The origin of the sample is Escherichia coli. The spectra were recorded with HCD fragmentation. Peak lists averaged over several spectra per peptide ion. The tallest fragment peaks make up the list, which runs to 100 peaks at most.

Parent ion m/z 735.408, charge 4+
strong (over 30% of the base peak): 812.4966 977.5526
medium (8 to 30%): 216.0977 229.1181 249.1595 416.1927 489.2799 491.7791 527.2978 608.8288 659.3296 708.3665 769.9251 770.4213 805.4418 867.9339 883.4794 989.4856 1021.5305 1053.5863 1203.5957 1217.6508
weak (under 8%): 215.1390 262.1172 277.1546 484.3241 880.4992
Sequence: LTLRPGMNVAYLAFNTAKPPLNNPAVR (high)
Monoisotopic mass: 2937.6011 Da; Bonds covered: 10 of 26; Protein match: Probable ABC transporter periplasmic-binding protein SapA (sapA, Q47622); Stretches of unproven order: L1-T2, L3-R4, P5-N8, F14-K18, P20-R27
Peak identities: y(8) (880.50); y(9) (977.55); y(9) 2+ (489.28); y(14) 2+ (769.93); y(15) 2+ (805.44); b(2) (215.14); b(4) (484.32); b(8) (883.48); b(9) 2+ (491.78); b(10) (1053.59); b(10) 2+ (527.30); b(11) 2+ (608.83); NT internal (216.10); YL-CO internal (249.16); FN internal (262.12); YL internal (277.15); MNVA internal (416.19); y(14) 2+ iso1 (770.42)